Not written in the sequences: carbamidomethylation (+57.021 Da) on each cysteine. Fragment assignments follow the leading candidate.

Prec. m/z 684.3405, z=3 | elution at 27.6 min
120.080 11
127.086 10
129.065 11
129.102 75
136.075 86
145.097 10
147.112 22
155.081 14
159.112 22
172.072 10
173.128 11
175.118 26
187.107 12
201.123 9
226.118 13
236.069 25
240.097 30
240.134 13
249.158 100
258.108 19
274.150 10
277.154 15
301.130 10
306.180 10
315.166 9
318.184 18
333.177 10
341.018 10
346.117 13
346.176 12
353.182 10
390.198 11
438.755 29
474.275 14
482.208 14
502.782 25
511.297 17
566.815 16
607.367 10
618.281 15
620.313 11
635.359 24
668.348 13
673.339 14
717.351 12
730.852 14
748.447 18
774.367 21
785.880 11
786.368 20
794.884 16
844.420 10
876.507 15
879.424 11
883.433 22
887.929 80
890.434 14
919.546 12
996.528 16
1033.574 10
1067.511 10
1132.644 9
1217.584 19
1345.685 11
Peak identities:
y1 +K	147.11
y3 +GE	333.18
y4 +G	390.20
y6 +NN	618.28
y7 +V	717.35
y8 +G	774.37
y12	1217.58
y13 +K	1345.69
y13^2	673.34
y14^2 +D	730.85
y15^2 +Q	794.88
y16^2 +V	844.42
y17^2 +S	887.93
b2 +YI	277.15
y1-H2O	129.10
y3-H2O	315.17
y6-NH3^2	301.13
y15-H2O^2	785.88
y15-NH3^2	786.37
b3-H2O	346.18
b17-H2O^2	879.42
a2	249.16
int SV-CO	159.11
int NG	172.07
int IS-CO	173.13
int SV	187.11
int IS	201.12
immonium Y	136.08
Proposed peptide: YISVQDKEGEKGVNNGGEK, 99%
Modifications: none
Elemental formula: C86H139N25O33
Theoretical neutral mass: 2049.9967 Da
Bonds covered: 12 of 18
Species: Homo sapiens

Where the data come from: Derived from Homo sapiens. The sample: clinical group: histologically normal; time: fetal; material: heart; extract: basic reversed-phase peptide fractionation; method: basic reversed-phase fractionation, LTQ Orbitrap Elite; fraction: 28. For these spectra the fragmentation method was HCD.